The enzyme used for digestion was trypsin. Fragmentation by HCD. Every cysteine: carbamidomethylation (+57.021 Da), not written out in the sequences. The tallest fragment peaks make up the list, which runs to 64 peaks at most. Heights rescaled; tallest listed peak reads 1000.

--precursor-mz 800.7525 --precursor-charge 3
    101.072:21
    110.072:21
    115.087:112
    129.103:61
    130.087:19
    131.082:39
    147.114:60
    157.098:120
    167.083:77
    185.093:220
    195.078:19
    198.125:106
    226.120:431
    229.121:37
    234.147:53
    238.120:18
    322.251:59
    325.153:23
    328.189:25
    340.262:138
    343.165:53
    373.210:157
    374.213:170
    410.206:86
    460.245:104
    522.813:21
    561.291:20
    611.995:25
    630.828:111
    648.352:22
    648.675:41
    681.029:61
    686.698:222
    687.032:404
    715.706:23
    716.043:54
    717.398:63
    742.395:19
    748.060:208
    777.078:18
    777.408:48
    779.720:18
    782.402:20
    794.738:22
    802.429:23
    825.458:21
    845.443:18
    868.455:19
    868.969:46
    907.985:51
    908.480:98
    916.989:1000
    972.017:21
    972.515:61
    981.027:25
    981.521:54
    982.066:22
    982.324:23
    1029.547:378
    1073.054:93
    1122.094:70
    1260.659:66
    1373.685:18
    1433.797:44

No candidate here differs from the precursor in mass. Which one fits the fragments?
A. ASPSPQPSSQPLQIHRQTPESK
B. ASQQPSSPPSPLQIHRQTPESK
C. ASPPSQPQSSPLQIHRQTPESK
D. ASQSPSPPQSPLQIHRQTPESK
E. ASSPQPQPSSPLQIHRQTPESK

(A)
Matching the b and y ions to the spectrum gives 13 for A, 7 for B, 11 for C, 7 for D and 10 for E.

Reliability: 0.99
Ion assignments: 147.114 is y1, 234.147 is y2, 460.245 is y4, 561.291 is y5, 845.443 is y7, 1433.797 is y12, 717.398 is y12(2+), 868.455 is y15(2+), 916.989 is y16(2+), 981.027 is y17(2+), 1029.547 is y18(2+), 1073.054 is y19(2+), 748.060 is y20(3+), 777.078 is y21(3+), 343.165 is b4, 129.103 is y1-H2O, 130.087 is y1-NH3, 907.985 is y16-H2O(2+), 908.480 is y16-NH3(2+), 972.017 is y17-H2O(2+), 972.515 is y17-NH3(2+), 238.120 is b3-H2O, 325.153 is b4-H2O, 131.082 is a2, 794.738 is precursor-H2O(3+), 410.206 is internal-PSPQ, 101.072 is immonium Q, 110.072 is immonium H, 777.408 is y21(3+) M+1, 981.521 is y17(2+) M+1